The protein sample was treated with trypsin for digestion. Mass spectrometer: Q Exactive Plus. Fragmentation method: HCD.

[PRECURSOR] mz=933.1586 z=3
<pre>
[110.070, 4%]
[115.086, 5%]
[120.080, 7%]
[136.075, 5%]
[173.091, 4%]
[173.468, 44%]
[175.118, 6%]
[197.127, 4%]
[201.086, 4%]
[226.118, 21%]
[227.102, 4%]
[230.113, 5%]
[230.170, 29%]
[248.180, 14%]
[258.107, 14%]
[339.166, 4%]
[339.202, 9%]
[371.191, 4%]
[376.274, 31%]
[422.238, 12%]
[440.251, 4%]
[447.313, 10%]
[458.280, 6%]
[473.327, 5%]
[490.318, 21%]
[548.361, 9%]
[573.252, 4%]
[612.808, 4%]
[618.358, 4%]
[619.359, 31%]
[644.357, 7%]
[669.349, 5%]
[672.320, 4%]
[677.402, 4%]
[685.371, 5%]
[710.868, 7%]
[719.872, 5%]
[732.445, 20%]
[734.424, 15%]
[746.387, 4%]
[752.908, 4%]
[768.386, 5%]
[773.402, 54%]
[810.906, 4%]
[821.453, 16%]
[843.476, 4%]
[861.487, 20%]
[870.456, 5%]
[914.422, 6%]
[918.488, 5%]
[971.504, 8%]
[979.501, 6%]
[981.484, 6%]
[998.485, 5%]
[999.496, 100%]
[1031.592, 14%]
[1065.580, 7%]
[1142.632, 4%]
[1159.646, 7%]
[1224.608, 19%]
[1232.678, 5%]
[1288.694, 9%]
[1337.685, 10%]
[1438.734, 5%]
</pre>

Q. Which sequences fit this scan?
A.
1. (+229.16)-VEWEPEPQLTAEQVAELENK(+229.16) (99%)

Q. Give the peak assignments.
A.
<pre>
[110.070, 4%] ?
[115.086, 5%] ?
[120.080, 7%] ?
[136.075, 5%] ?
[173.091, 4%] int(TA)
[173.468, 44%] ?
[175.118, 6%] ?
[197.127, 4%] ?
[201.086, 4%] int(AE)
[226.118, 21%] int(PQ)
[227.102, 4%] int(EP)
[230.113, 5%] int(EQ-28)
[230.170, 29%] intact tag
[248.180, 14%] ?
[258.107, 14%] int(EQ)
[339.166, 4%] ?
[339.202, 9%] int(PQL)
[371.191, 4%] ?
[376.274, 31%] y1
[422.238, 12%] y5-18^2
[440.251, 4%] int(PQLT)
[447.313, 10%] ?
[458.280, 6%] b2
[473.327, 5%] ?
[490.318, 21%] y2
[548.361, 9%] ?
[573.252, 4%] ?
[612.808, 4%] ?
[618.358, 4%] ?
[619.359, 31%] y3
[644.357, 7%] b3
[669.349, 5%] ?
[672.320, 4%] ?
[677.402, 4%] ?
[685.371, 5%] ?
[710.868, 7%] ?
[719.872, 5%] ?
[732.445, 20%] y4
[734.424, 15%] ?
[746.387, 4%] ?
[752.908, 4%] ?
[768.386, 5%] ?
[773.402, 54%] b4
[810.906, 4%] ?
[821.453, 16%] ?
[843.476, 4%] y5-18
[861.487, 20%] y5
[870.456, 5%] b5
[914.422, 6%] ?
[918.488, 5%] ?
[971.504, 8%] a6
[979.501, 6%] ?
[981.484, 6%] b6-18
[998.485, 5%] ?
[999.496, 100%] b6
[1031.592, 14%] y7
[1065.580, 7%] ?
[1142.632, 4%] y8-17
[1159.646, 7%] y8
[1224.608, 19%] b8
[1232.678, 5%] ?
[1288.694, 9%] y9
[1337.685, 10%] b9
[1438.734, 5%] b10
</pre>

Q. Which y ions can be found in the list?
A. y1, y2, y3, y4, y5, y7, y8 and y9.

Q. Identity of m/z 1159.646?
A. What appears at m/z 1159.646 is y8, namely the last 8 residues (QVAELENK), charge 1+.

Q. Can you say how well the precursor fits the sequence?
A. Compared with the calculated m/z (933.1602), the error amounts to -1.7 ppm.